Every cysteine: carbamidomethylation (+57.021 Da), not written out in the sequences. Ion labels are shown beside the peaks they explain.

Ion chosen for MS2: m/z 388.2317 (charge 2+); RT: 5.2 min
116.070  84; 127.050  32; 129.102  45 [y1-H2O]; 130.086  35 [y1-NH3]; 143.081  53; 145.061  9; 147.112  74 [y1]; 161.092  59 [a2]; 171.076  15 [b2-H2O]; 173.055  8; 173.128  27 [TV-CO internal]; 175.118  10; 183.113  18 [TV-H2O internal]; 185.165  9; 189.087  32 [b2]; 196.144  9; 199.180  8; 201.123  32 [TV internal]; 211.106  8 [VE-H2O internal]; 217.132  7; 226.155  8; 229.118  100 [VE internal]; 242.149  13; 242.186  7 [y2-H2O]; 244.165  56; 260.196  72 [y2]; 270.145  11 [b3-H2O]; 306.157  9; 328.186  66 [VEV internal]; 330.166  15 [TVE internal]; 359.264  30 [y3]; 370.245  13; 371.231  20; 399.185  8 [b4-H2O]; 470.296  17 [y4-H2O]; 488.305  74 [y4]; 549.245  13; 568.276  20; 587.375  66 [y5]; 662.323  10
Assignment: STVEVIK, 0.80 / STVEVLK, 0.15
Observed mass: 774.449 Da

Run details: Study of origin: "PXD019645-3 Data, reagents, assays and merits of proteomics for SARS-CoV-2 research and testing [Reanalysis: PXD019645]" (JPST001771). Recorded for this sample: material: cells. Proteolysis was carried out with trypsin. Source instrument: Orbitrap Fusion Lumos.